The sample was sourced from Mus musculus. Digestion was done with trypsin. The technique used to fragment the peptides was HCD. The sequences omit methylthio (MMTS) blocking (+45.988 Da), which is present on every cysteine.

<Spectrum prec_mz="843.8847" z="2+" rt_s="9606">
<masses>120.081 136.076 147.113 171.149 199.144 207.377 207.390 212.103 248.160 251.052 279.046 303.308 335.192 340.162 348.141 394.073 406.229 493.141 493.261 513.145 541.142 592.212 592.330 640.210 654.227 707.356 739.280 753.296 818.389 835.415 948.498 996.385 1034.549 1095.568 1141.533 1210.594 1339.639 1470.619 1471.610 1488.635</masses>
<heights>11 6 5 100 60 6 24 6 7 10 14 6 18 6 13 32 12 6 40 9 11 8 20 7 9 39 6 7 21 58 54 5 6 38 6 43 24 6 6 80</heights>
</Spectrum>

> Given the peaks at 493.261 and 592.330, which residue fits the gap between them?
They sit 99.069 apart, and that matches valine (V) (residue mass 99.068).

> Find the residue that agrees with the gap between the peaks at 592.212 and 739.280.
A difference of 147.068 is observed; it matches phenylalanine (F), residue mass 147.068.

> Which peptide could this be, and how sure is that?
VVCEDFLQDVSASTK (almost certain, 99%)

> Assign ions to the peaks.
| m/z | ion |
|---|---|
| 120.08 | imm F |
| 147.11 | y1 |
| 171.15 | a2 |
| 199.14 | b2 |
| 248.16 | y2 |
| 251.05 | int CE-CO |
| 279.05 | int CE |
| 335.19 | y3 |
| 348.14 | b3 |
| 394.07 | int CED |
| 406.23 | y4 |
| 493.14 | int VCED |
| 493.26 | y5 |
| 541.14 | int CEDF |
| 592.21 | b5 |
| 592.33 | y6 |
| 707.36 | y7 |
| 739.28 | b6 |
| 818.39 | y8-NH3 |
| 835.42 | y8 |
| 948.50 | y9 |
| 1095.57 | y10 |
| 1210.59 | y11 |
| 1339.64 | y12 |
| 1470.62 | y13-H2O |
| 1471.61 | y13-NH3 |
| 1488.64 | y13 |

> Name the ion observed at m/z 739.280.
m/z 739.280 = b6; the first 6 residues (VVCEDF), charge 1+.

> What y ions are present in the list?
y1, y2, y3, y4, y5, y6, y7, y8, y9, y10, y11, y12 and y13.

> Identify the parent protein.
Poly [ADP-ribose] polymerase (Parp1, Q921K2), residues 454 to 468.

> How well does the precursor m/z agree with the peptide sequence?
Computed m/z 843.8893, giving -5.5 ppm error.